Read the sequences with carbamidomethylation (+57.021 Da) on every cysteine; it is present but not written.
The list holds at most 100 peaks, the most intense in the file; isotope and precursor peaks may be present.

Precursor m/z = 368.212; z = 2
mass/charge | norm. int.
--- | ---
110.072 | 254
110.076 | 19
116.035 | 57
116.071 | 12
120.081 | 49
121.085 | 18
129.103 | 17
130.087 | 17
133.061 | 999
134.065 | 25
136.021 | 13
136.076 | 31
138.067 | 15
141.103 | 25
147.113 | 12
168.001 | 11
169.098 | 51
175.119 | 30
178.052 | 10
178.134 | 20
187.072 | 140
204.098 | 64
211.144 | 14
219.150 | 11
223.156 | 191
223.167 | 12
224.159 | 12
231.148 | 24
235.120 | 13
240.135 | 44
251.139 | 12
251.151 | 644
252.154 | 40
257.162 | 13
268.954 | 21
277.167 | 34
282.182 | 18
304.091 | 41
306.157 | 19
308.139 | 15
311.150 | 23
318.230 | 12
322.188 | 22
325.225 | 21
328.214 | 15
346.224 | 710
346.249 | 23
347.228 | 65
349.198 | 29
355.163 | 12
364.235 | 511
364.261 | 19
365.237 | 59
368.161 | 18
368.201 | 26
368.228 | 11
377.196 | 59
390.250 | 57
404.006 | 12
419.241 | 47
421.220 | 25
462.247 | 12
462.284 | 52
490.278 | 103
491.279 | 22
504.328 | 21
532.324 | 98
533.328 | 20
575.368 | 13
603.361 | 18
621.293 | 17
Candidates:
#1 HLIPAAN: strong, 90%
Modifications: none
Chemical formula: C33H54N10O9
Theoretical neutral mass: 734.4075 Da
Intensity explained: 79%
Cleavages seen: 5 of 6
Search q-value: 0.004
Protein match: 14-3-3 protein epsilon (YWHAE, P62258)
Taxon: Homo sapiens
Peptide ends: one end was not made by the enzyme
Stretches of unproven order: H1-L2
Fragment ions:
133.061,y1
346.224,b3-H2O
251.151,b2
364.235,b3
110.072,immonium H
223.156,a2
187.072,y2-NH3
532.324,b5
347.228,b3-H2O M+1
204.098,y2
365.237,b3 M+1
116.035,y1-NH3
169.098,internal-PA
240.135,internal-PAA
252.154,b2 M+1
141.103,internal-PA-CO
134.065,y1 M+1
231.148,b4++
504.328,a5
533.328,b5 M+1
282.182,internal-IPA
603.361,b6
211.144,internal-IP
575.368,a6
224.159,a2 M+1
355.163,y4-NH3

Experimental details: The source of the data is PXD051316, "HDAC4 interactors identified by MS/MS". The biological source of the sample is Homo sapiens. Conditions of this sample: strain: SK-LMS-1; material: cell lysate; genotype: HDAC4-GFP expression; treatment: HDAC4-GFP pull-down (GFP-Trap beads); extract: immunoprecipitate, in-gel trypsin digest; method: nano LC-MS/MS, Top20 data-dependent acquisition. Proteolysis: trypsin. Fragmentation = HCD.